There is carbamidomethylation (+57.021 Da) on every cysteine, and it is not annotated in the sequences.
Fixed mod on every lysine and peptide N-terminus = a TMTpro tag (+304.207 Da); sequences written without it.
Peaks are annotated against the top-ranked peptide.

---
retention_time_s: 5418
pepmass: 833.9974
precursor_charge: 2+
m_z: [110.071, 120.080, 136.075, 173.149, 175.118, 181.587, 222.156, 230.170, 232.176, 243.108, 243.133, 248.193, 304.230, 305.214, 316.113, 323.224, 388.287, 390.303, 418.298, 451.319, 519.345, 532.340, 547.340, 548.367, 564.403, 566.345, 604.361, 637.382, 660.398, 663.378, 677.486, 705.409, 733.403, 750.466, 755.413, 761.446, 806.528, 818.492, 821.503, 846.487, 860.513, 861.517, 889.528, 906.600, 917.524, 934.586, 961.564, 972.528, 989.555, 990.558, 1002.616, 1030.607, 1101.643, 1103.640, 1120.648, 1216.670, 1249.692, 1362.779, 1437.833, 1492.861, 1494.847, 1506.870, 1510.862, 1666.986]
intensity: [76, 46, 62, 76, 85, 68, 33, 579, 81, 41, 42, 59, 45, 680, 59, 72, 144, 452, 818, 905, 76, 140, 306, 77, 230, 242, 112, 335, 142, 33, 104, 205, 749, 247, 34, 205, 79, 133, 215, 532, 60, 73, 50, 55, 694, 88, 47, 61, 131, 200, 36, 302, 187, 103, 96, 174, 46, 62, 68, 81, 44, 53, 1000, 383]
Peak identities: 451.319 = y1 +K | 566.345 = y2 +D | 637.382 = y3 +A | 750.466 = y4 +L | 821.503 = y5 +A | 934.586 = y6 +L | 1120.648 = y8 +GE | 1249.692 = y9 +E | 418.298 = b1 +L | 547.340 = b2 +E | 604.361 = b3 +G | 733.403 = b4 +E | 846.487 = b5 +L | 917.524 = b6 +A | 1030.607 = b7 +L | 1101.643 = b8 +A | 1216.670 = b9 +D | 390.303 = a1 | 519.345 = a2 | 705.409 = a4 | 818.492 = a5 | 889.528 = a6 | 1002.616 = a7 | 1666.986 = parent | 243.133 = internal-EL | 316.113 = internal-EGE | 305.214 = whole tag
Match: LEGELALADK - 0.99
Elemental formula: C62[13C]14H129N13[15N]4O23
Theoretical neutral mass: 1665.9798 Da
Share of listed intensity explained: 64%
Bonds covered: 9 of 9
Taxon: Mus musculus
Order taken from the database: none

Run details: Sample from Mus musculus. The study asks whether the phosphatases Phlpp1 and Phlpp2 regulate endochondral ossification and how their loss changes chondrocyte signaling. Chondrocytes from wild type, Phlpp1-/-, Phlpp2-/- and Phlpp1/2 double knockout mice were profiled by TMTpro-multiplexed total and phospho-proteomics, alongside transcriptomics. The sample: material: chondrocytes; extract: total protein (unenriched); fraction: 12. Proteolytic enzyme: trypsin. Instrument of acquisition: Orbitrap Fusion Lumos.